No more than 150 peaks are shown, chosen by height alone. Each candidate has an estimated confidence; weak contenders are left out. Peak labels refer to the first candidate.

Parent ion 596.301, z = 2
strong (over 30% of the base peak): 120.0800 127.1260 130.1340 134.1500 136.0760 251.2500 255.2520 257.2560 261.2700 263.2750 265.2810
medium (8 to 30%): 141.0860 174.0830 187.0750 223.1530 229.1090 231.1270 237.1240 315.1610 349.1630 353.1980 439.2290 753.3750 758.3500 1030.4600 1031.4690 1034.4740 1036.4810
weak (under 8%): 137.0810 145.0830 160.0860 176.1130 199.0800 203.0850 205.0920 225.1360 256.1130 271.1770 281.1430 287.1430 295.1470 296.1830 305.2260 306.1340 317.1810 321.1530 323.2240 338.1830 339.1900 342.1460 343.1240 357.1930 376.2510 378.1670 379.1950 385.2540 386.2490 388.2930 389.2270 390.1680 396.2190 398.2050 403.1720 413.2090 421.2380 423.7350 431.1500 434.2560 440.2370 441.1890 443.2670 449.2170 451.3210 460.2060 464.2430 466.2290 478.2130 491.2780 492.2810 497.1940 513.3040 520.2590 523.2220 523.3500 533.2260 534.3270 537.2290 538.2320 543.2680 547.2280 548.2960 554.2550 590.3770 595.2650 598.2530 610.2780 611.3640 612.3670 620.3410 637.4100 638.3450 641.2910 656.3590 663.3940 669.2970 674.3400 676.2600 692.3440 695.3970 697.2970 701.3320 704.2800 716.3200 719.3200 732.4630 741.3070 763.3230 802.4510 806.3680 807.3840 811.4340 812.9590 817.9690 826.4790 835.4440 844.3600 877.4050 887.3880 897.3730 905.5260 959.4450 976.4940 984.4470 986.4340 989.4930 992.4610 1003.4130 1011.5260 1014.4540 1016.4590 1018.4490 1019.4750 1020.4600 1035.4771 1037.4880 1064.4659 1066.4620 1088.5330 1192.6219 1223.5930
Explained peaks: y2 = 338.1830; y3 = 439.2290; y4 = 554.2550; y5 = 701.3320; y6 = 758.3500; b1 = 434.2560; b2 = 491.2780; b3 = 638.3450; b4 = 753.3750; y2-NH3 = 321.1530; y4-NH3 = 537.2290; y6-NH3 = 741.3070; b3-H2O = 620.3410; imm(F) = 120.0800; imm(Y) = 136.0760; tag reporter = 127.1260; tag reporter = 130.1340; tag reporter = 134.1500; imm(Y) isotope = 137.0810; y4-NH3 isotope = 538.2320
Top candidate: (tmtpro)-EGFDTYR (50%)
Precursor neutral mass: 1190.587 Da

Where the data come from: The sample material stems from Cricetulus griseus. The peptides come from proteins digested with trypsin. Data were collected on timsTOF Pro.